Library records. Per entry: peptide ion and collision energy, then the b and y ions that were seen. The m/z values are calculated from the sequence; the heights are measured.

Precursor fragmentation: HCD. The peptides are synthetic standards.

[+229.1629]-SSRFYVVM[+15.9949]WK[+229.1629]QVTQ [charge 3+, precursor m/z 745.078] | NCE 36
147.076 : 794 "y1"
248.124 : 999 "y2"
280.671 : 410 "b3^2"
317.202 : 96 "b1"
347.193 : 41 "y3"
354.206 : 96 "b4^2"
404.234 : 55 "b2"
435.737 : 301 "b5^2"
475.251 : 82 "y4"
485.271 : 561 "b6^2"
534.806 : 602 "b7^2"
560.335 : 82 "b3"
682.384 : 41 "y9^2"
832.509 : 329 "y5"
879.992 : 68 "b10^2"
915.500 : 82 "y12^2"
944.021 : 192 "b11^2"
969.536 : 205 "b6"
1018.588 : 274 "y6"
1068.604 : 192 "b7"

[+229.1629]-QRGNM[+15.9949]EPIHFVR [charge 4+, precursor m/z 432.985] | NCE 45
120.081 : 460 "Imm-F"
175.119 : 859 "y1"
257.669 : 120 "b2^2"
274.187 : 290 "y2"
279.661 : 260 "y4^2"
286.179 : 100 "b3^2"
343.201 : 999 "b4^2"
358.229 : 140 "b1"
416.718 : 120 "b5^2"
421.256 : 819 "y3"
449.251 : 490 "y7^2"
481.240 : 80 "b6^2"
514.330 : 30 "b2"
529.766 : 30 "b7^2"
558.315 : 490 "y4"
571.351 : 40 "b3"
671.399 : 90 "y5"
685.394 : 110 "b4"
768.452 : 110 "y6"
897.494 : 90 "y7"
961.472 : 10 "b6"

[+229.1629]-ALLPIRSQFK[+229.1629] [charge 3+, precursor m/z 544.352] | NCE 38
301.207 : 250 "b1"
376.276 : 300 "y1"
414.291 : 440 "b2"
447.310 : 180 "b6^2"
490.826 : 20 "b7^2"
504.314 : 10 "y6^2"
523.344 : 330 "y2"
527.375 : 999 "b3"
552.840 : 250 "y7^2"
554.856 : 50 "b8^2"
609.382 : 130 "y8^2"
624.428 : 30 "b4"
628.390 : 30 "b9^2"
651.403 : 110 "y3"
665.924 : 200 "y9^2"
1104.673 : 40 "y7"

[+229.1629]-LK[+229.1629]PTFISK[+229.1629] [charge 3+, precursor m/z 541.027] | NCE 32
343.254 : 200 "b1"
350.760 : 999 "b2^2"
376.276 : 190 "y1"
399.286 : 50 "b3^2"
449.810 : 250 "b4^2"
461.284 : 70 "y6^2"
463.308 : 519 "y2"
523.344 : 589 "b5^2"
576.392 : 350 "y3"
579.886 : 440 "b6^2"
623.402 : 80 "b7^2"
639.913 : 380 "y7^2"
700.512 : 130 "b2"
723.460 : 260 "y4"
824.508 : 50 "y5"
921.561 : 519 "y6"

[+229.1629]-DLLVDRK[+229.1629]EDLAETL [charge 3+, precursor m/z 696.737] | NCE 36
132.102 : 500 "y1"
233.150 : 874 "y2"
345.197 : 874 "b1"
458.281 : 500 "b2"
471.285 : 187 "b6^2"
546.313 : 62 "y5"
571.365 : 749 "b3"
652.375 : 937 "y9^2"
670.434 : 312 "b4"
714.435 : 62 "b8^2"
759.422 : 62 "y11^2"
771.948 : 687 "b9^2"
785.461 : 999 "b5"
815.964 : 187 "y12^2"
828.490 : 250 "b10^2"
864.009 : 312 "b11^2"
872.506 : 500 "y13^2"
928.530 : 437 "b12^2"

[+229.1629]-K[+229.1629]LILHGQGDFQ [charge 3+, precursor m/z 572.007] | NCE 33
147.076 : 500 "y1"
294.145 : 176 "y2"
294.218 : 59 "b1^2"
350.760 : 44 "b2^2"
407.302 : 162 "b3^2"
463.844 : 235 "b4^2"
532.373 : 397 "b5^2"
560.884 : 206 "b6^2"
587.428 : 59 "b1"
624.913 : 132 "b7^2"
653.424 : 73 "b8^2"
700.512 : 29 "b2"
710.937 : 999 "b9^2"
784.472 : 176 "b10^2"
813.596 : 59 "b3"
926.680 : 88 "b4"

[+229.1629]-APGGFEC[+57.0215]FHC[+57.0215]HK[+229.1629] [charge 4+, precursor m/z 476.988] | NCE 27
257.171 : 20 "y2^2"
301.207 : 220 "b1"
337.186 : 50 "y3^2"
373.179 : 80 "y6^3"
376.276 : 90 "y1"
405.716 : 180 "y4^2"
416.193 : 50 "y7^3"
455.282 : 230 "b3"
465.216 : 150 "y8^3"
479.250 : 230 "y5^2"
484.223 : 60 "y9^3"
512.303 : 999 "b4"
535.581 : 10 "y11^3"
559.265 : 739 "y6^2"
623.787 : 829 "y7^2"
659.371 : 240 "b5"
673.365 : 70 "y3"
697.321 : 100 "y8^2"
725.831 : 40 "y9^2"
754.342 : 60 "y10^2"
788.414 : 50 "b6"
810.424 : 20 "y4"

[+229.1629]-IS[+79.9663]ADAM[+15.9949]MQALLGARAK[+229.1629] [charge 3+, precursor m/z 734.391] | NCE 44
343.254 : 999 "b1"
366.240 : 90 "y5^2"
376.276 : 819 "y1"
422.782 : 100 "y6^2"
447.313 : 420 "y2"
479.324 : 60 "y7^2"
514.843 : 100 "y8^2"
578.872 : 150 "y9^2"
581.290 : 60 "b3"
603.414 : 50 "y3"
644.392 : 300 "y10^2"
696.317 : 110 "b4"
731.473 : 350 "y5"
753.428 : 120 "y12^2"
767.354 : 170 "b5"
844.557 : 220 "y6"
957.641 : 140 "y7"
1028.678 : 180 "y8"
1156.736 : 90 "y9"
1287.777 : 120 "y10"

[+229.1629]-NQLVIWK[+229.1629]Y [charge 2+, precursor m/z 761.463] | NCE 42
344.213 : 350 "b1"
472.272 : 769 "b2"
539.339 : 340 "y2"
585.356 : 949 "b3"
670.926 : 50 "b7^2"
684.424 : 999 "b4"
725.418 : 450 "y3"
797.508 : 430 "b5"
838.502 : 310 "y4"
937.571 : 140 "y5"
983.588 : 70 "b6"
1050.655 : 60 "y6"
1178.714 : 30 "y7"

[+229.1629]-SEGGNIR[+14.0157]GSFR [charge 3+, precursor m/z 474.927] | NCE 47
175.119 : 999 "y1"
317.202 : 240 "b1"
322.187 : 150 "y2"
375.224 : 40 "y6^2"
409.219 : 170 "y3"
446.245 : 390 "b2"
466.241 : 919 "y4"
479.269 : 40 "b7^2"
489.267 : 120 "y9^2"
503.266 : 410 "b3"
553.789 : 50 "y10^2"
560.288 : 649 "b4"
674.331 : 709 "b5"
787.415 : 80 "b6"

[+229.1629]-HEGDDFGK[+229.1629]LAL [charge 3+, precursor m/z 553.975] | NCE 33
132.102 : 54 "y1"
203.139 : 81 "y2"
248.639 : 54 "b2^2"
277.150 : 81 "b3^2"
334.664 : 243 "b4^2"
367.229 : 135 "b1"
392.177 : 999 "b5^2"
465.711 : 162 "b6^2"
494.222 : 351 "b7^2"
496.272 : 54 "b2"
668.320 : 81 "b4"
672.851 : 702 "b8^2"
673.481 : 54 "y4"
729.393 : 135 "b9^2"
730.502 : 162 "y5"
764.912 : 54 "b10^2"
783.347 : 270 "b5"
877.571 : 27 "y6"

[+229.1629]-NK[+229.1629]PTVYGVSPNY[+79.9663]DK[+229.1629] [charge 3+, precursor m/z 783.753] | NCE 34
344.213 : 130 "b1"
351.239 : 599 "b2^2"
376.276 : 999 "y1"
450.289 : 300 "b4^2"
473.218 : 160 "y5^2"
491.303 : 400 "y2"
499.824 : 490 "b5^2"
516.734 : 50 "y6^2"
581.355 : 110 "b6^2"
609.866 : 240 "b7^2"
659.400 : 240 "b8^2"
701.471 : 270 "b2"
702.916 : 310 "b9^2"
751.443 : 929 "b10^2"
808.464 : 40 "b11^2"
945.428 : 90 "y5"
987.492 : 140 "b13^2"
998.640 : 50 "b5"
1317.793 : 40 "b8"
1351.613 : 60 "y9"
1648.782 : 30 "y12"